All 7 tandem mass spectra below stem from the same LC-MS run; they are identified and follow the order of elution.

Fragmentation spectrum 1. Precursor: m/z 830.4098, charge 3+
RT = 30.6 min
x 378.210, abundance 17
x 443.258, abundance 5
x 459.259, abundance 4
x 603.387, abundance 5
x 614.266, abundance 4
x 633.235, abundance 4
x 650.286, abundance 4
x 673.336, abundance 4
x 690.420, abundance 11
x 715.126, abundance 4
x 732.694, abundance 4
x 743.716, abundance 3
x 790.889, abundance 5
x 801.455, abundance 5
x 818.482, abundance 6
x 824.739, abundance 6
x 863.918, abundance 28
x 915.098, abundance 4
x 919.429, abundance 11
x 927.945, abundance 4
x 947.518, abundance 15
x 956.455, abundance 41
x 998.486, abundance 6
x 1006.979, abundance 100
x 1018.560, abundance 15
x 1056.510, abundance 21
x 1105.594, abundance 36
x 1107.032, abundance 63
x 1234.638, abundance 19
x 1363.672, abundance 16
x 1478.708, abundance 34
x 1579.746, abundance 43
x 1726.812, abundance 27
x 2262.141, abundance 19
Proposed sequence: LYTVTGQFTDEESAEQSSKIQK (prob. 99%)
Mods: none
Elemental formula: C107H169N27O41
Mass error: +4.3 ppm
Bond coverage: 16 of 21
Protein match: PsbP domain-containing protein 3, chloroplastic (PPD3, Q9S720)
Protein's organism: Arabidopsis thaliana
Assigned peaks: y5 (603.387) | y6 (690.420) | y7 (818.482) | y8 (947.518) | y9 (1018.560) | y10 (1105.594) | y11 (1234.638) | y12 (1363.672) | y13 (1478.708) | y14 (1579.746) | y15 (1726.812) | y15++ (863.918) | y16++ (927.945) | y17++ (956.455) | y18++ (1006.979) | y19++ (1056.510) | y20++ (1107.032) | b3 (378.210) | y7-NH3 (801.455) | y12-H2O++ (673.336) | y16-NH3++ (919.429) | b4-H2O (459.259) | parent-NH3+++ (824.739)

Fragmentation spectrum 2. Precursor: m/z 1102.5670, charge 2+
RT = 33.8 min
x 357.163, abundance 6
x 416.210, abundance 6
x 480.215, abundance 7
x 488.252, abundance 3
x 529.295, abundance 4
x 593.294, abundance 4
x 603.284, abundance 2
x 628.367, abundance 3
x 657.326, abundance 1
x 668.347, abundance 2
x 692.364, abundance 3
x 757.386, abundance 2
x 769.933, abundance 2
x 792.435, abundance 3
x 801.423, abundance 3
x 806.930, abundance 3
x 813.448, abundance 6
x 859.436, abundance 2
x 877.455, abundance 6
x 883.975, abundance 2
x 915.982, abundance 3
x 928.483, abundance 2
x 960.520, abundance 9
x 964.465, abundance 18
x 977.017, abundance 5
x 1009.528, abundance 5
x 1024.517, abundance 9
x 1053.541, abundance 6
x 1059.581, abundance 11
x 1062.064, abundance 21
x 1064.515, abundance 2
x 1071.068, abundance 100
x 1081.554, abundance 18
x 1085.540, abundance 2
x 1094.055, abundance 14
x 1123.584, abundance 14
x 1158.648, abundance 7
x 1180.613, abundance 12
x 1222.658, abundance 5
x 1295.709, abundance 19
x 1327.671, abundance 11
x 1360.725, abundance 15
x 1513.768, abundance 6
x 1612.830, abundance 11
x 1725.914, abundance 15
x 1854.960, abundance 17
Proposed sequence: TSWLDNKHVVFGQVIEGM[Oxidation]K (prob. 99%)
Mods: oxidation on M18
Elemental formula: C99H154N26O29S
Mass error: +4.5 ppm
Bond coverage: 9 of 18
Assigned peaks: y4 (480.215) | y5 (593.294) | y6 (692.364) | y8 (877.455) | y9 (1024.517) | y10 (1123.584) | y11 (1222.658) | y14++ (801.423) | b4 (488.252) | b5 (603.284) | b9 (1081.554) | b10 (1180.613) | b11 (1327.671) | y6-CH4SO (628.367) | y8-CH4SO (813.448) | y8-H2O (859.436) | y9-CH4SO (960.520) | y10-CH4SO (1059.581) | y12-CH4SO (1295.709) | y14-H2O++ (792.435) | b8-H2O (964.465) | b9-NH3 (1064.515) | parent-NH3++ (1094.055)

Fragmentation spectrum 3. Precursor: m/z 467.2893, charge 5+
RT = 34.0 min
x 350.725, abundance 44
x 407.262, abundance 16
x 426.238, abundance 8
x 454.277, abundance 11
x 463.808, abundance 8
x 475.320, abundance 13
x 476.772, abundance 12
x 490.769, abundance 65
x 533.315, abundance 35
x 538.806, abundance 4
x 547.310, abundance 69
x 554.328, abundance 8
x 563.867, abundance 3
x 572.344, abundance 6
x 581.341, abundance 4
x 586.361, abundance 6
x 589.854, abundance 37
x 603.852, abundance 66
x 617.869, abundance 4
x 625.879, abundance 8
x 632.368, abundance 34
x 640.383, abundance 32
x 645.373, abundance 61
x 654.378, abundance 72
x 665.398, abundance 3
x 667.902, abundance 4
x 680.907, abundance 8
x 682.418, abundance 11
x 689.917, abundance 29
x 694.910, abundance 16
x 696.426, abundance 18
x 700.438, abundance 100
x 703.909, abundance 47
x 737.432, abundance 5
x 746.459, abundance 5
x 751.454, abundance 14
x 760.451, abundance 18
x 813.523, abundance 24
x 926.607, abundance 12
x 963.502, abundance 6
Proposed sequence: GALRAERPELLTVILPQSLKK (prob. 90%)
Mods: none
Elemental formula: C105H186N30O29
Mass error: +4.2 ppm
Bond coverage: 8 of 20
Assigned peaks: y4 (475.320) | y6 (700.438) | y6++ (350.725) | y7 (813.523) | y7++ (407.262) | y8 (926.607) | y8++ (463.808) | y10++ (563.867) | b9++ (490.769) | b10++ (547.310) | b11++ (603.852) | b12++ (654.378) | b13++ (703.909) | b14++ (760.451) | y5-NH3 (586.361) | y6-H2O (682.418) | b9-NH3 (963.502) | b10-NH3++ (538.806) | b12-H2O++ (645.373) | b13-H2O++ (694.910) | b14-H2O++ (751.454) | LPQS internal (426.238) | PQSLK internal (554.328)

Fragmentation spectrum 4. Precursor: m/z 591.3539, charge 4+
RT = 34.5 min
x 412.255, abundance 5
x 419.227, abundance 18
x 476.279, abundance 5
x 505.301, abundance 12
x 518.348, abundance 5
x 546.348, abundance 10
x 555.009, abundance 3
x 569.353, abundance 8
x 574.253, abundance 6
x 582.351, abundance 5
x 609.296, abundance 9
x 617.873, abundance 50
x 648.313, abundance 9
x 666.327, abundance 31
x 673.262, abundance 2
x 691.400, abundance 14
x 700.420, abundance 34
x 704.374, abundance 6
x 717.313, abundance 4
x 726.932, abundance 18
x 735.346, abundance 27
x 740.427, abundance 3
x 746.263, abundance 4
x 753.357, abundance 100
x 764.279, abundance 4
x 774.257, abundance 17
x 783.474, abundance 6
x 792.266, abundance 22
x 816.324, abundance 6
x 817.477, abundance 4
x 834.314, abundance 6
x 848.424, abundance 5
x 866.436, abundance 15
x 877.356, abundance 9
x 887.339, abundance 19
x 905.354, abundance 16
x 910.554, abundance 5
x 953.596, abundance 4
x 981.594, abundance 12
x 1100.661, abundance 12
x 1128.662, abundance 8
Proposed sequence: RLYIPGPLAFPKGLVSAPGRPR (prob. 90%)
Mods: none
Elemental formula: C111H180N32O25
Mass error: +2.9 ppm
Bond coverage: 10 of 21
Assigned peaks: y5 (582.351) | y7 (740.427) | y10++ (505.301) | y11++ (569.353) | y12++ (617.873) | y12+++ (412.255) | y13++ (691.400) | y14++ (726.932) | y15++ (783.474) | y16+++ (555.009) | b4 (546.348) | b6 (700.420) | b8 (910.554) | b9 (981.594) | b10 (1128.662) | a4 (518.348) | a9 (953.596)

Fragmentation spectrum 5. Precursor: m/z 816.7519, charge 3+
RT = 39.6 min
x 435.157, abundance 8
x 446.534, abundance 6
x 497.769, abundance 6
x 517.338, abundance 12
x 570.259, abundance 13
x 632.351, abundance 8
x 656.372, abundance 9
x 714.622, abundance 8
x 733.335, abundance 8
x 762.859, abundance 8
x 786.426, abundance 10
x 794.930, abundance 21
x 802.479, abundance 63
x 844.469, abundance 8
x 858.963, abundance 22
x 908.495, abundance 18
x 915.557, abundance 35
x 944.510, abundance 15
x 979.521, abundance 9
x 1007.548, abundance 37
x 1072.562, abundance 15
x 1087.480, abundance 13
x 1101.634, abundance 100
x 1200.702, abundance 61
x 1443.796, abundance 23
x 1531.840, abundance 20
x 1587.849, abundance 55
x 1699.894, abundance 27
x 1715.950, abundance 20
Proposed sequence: M[Oxidation]SAEGAAVQGSGWVWLGLDKELK (prob. 90%)
Mods: oxidation on M1
Elemental formula: C109H170N28O34S
Mass error: +7.5 ppm
Bond coverage: 8 of 22
Assigned peaks: y4 (517.338) | y7 (802.479) | y8 (915.557) | y9 (1101.634) | y10 (1200.702) | y12 (1443.796) | y14 (1587.849) | y19++ (1007.548) | b4 (435.157)

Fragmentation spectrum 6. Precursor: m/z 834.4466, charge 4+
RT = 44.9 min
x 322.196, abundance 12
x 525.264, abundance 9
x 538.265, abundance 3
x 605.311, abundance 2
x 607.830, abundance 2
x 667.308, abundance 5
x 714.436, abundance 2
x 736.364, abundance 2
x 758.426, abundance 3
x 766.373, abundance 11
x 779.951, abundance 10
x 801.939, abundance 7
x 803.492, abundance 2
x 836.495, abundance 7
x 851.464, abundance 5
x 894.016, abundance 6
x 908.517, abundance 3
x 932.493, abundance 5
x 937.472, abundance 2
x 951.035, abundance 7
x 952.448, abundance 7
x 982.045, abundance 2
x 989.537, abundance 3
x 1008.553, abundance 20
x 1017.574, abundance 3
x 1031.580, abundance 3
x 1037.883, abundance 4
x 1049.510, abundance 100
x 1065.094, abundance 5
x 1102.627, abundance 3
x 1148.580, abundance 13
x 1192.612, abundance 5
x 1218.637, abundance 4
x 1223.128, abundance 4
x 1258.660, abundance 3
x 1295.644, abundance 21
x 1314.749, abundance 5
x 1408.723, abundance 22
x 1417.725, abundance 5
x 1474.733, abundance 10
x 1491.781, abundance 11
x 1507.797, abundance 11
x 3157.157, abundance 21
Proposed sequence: GPAPLSLALAHADIDEAGKVLFVPWVETDFR (prob. 90%)
Mods: none
Elemental formula: C155H236N38O44
Mass error: +5.3 ppm
Bond coverage: 10 of 30
Assigned peaks: y4 (538.265) | y5 (667.308) | y6 (766.373) | y7 (952.448) | y8 (1049.510) | y8++ (525.264) | y9 (1148.580) | y10 (1295.644) | y11 (1408.723) | y12 (1507.797) | b13++ (607.830)

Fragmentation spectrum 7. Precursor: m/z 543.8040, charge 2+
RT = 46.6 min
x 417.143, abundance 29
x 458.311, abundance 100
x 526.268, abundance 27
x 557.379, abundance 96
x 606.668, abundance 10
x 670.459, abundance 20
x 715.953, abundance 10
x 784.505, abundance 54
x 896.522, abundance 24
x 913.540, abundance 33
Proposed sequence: [Acetyl]-MENLVGLLR (prob. 99%)
Mods: acetylation on the N-terminus
Elemental formula: C47H83N13O14S
Mass error: +2.9 ppm
Bond coverage: 5 of 8
Assigned peaks: y4 (458.311) | y5 (557.379) | y6 (670.459) | y7 (784.505) | y8 (913.540) | b3 (417.143) | y8-NH3 (896.522)

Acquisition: The sample originates from Arabidopsis thaliana. Cleavage enzyme: trypsin. The instrument in this experiment was Q Exactive.